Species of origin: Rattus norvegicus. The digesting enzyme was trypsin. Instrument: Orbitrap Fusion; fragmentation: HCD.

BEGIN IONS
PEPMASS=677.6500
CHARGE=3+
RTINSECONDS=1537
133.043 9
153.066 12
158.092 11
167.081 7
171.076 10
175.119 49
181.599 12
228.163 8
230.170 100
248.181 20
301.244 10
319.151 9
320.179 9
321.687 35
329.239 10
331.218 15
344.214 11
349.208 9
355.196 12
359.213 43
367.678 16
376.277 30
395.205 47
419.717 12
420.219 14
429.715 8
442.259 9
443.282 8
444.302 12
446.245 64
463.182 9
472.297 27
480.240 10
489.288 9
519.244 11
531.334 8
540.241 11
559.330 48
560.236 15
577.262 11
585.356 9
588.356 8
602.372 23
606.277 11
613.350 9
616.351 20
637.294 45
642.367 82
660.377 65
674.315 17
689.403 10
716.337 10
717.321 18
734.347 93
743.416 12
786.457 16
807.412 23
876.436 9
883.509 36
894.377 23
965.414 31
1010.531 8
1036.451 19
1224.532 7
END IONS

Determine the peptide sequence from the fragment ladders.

Given a precursor m/z of 677.6500 and a charge of 3+, the neutral mass equals 2029.928 Da.

y series, C-terminal end first, starting from the mass of water plus a proton (19.018):
y1 175.119: +156.101 = R
y(n) 540.241: +365.122 = a gap that this step does not resolve
y(n) 637.294: +97.053 = P
y(n) 734.347: +97.053 = P
y(n) 894.377: +160.030 = C(+57.02)
y(n) 965.414: +71.037 = A
y(n) 1036.451: +71.037 = A
y(n) 1224.532: +188.081 = tentatively G + M, or S + T, order unknown
Remaining mass between the last y ion and MH+: 806.40 = a gap that this step does not resolve

Take a proton (1.007) as the start and read the b series from the N-terminus:
b1 331.218: +330.211 = T with the terminal +229.16
b2 446.245: +115.027 = D
b3 559.330: +113.085 = L/I
b4 660.377: +101.047 = T
b5 807.412: +147.035 = M(+15.99)

Partial sequence: [TMT6plex]-TDLTM[Oxidation](188.081 Da)AAC[Carbamidomethyl]PP(365.122 Da)R. L stands for leucine or isoleucine, which have the same mass.

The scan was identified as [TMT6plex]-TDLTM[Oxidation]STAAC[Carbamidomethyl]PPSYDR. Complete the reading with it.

188.081: ST, 188.080 by calculation
365.122: SYD, 365.122 by calculation
Peptide mass: 2029.929 Da (calculated).

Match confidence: 99%
Peak annotations:
ion	m/z
Imm-C(cam)	133.043
y1-NH3	158.092
y1	175.119
intact tag	230.170
y5 2+	319.151
b1	331.218
y6 2+	367.678
b2	446.245
PSYD internal	463.182
a3	531.334
y4	540.241
b3	559.330
PPSYD internal	560.236
y5	637.294
b4-H2O	642.367
b4	660.377
y6-H2O	716.337
y6-NH3	717.321
y6	734.347
b5-CH4SO	743.416
b5	807.412
b6-H2O	876.436
y7	894.377
y8	965.414
y9	1036.451
y11	1224.532